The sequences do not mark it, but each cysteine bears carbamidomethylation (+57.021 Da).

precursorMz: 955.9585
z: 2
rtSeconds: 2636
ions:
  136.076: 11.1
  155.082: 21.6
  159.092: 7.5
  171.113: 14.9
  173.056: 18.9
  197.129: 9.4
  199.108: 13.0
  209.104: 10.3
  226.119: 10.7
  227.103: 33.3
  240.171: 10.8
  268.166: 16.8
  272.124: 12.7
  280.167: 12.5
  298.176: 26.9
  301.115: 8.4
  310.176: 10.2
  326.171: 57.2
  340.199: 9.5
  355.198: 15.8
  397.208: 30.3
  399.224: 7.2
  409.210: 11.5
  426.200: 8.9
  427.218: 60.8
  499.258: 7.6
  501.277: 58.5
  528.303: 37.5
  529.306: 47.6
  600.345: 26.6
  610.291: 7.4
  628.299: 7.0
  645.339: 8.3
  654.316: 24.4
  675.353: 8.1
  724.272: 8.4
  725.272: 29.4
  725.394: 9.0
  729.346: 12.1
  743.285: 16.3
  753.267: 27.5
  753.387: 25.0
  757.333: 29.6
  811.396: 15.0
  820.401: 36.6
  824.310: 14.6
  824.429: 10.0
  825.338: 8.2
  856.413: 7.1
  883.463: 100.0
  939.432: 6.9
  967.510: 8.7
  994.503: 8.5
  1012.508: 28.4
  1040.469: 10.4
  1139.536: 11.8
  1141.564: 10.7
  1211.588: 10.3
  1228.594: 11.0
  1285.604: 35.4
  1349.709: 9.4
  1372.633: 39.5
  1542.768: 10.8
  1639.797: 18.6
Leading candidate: (+43.01)-EVPGLSGSEEPGEVPQTR
ID confidence: confident
PTMs: carbamylation on the N-terminus; Molecular formula: C79H127N23O32; Explained intensity: 41%; Cleavages seen: 10 of 17; From protein: Protein unc-13 homolog D (UNC13D, Q70J99); Location: 1024-1041; Taxon: Homo sapiens
Ion assignments: {"y8": 883.463, "y4": 501.277, "int EVP": 326.171, "y13": 1372.633, "y16²⁺": 820.401, "y12": 1285.604, "y9": 1012.508, "y5": 600.345, "b1": 173.056, "y16": 1639.797, "int PGL": 268.166, "int PGLS": 355.198, "y16-H2O²⁺": 811.396, "b2": 272.124, "y11": 1228.594, "b4": 426.200, "y9-H2O": 994.503}

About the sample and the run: Origin (species): Homo sapiens. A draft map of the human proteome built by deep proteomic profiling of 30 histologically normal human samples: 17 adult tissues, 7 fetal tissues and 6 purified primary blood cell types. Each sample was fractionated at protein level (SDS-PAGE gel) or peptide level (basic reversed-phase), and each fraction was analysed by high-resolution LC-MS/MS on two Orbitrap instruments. Experimental condition: clinical group: histologically normal; time: adult; material: monocytes; extract: basic reversed-phase peptide fractionation; method: basic reversed-phase fractionation, LTQ Orbitrap Elite; fraction: 15. Enzyme: trypsin. Ion dissociation was performed by HCD.